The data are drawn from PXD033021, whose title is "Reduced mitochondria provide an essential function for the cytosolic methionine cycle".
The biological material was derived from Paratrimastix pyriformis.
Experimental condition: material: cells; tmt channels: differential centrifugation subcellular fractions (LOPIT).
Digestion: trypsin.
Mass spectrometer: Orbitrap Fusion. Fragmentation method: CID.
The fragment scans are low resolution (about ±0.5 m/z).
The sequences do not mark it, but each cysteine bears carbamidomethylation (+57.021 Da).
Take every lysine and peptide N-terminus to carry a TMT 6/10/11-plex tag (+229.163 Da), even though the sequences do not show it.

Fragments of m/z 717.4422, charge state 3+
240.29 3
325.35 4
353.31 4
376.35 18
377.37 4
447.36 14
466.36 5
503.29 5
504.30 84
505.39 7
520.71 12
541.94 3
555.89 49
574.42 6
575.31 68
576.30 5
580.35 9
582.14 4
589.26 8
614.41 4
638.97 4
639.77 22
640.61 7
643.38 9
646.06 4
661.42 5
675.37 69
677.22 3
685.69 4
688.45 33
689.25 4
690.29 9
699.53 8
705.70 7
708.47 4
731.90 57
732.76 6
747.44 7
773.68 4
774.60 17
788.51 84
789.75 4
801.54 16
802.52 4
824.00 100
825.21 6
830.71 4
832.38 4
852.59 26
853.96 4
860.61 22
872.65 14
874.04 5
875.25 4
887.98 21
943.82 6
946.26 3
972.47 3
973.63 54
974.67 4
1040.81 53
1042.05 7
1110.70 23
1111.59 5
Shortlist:
- LFAEGLIHPAALLAGAK	confident
Modifications: only the fixed ones; Formula: C96[13C]8H170N22[15N]2O24; Precursor mass error: +0.9 ppm; Share of listed intensity explained: 83%; Backbone bonds with an ion: 11 of 16; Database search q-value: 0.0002; Protein's organism: Paratrimastix pyriformis; Observed mass: 2149.305 Da; Order not shown by the fragments: L1-G5, P9-A10
Fragment ions:
376.35 y1+
377.37 y1+ 13C
447.36 y2+
504.30 y3+
505.39 y3+ 13C
520.71 y9++
555.89 b8++
575.31 y4+
576.30 y4+ 13C
589.26 y10++
639.77 b10++
646.06 y11++
675.37 b11++
688.45 y5+
731.90 b12++
747.44 b5+
788.51 b13++
801.54 y6+
802.52 y6+ 13C
824.00 b14++
852.59 b15++
860.61 b6+
872.65 y7+
887.98 b16++
973.63 b7+
974.67 b7+ 13C
1040.81 y9+
1110.70 b8+
1111.59 b8+ 13C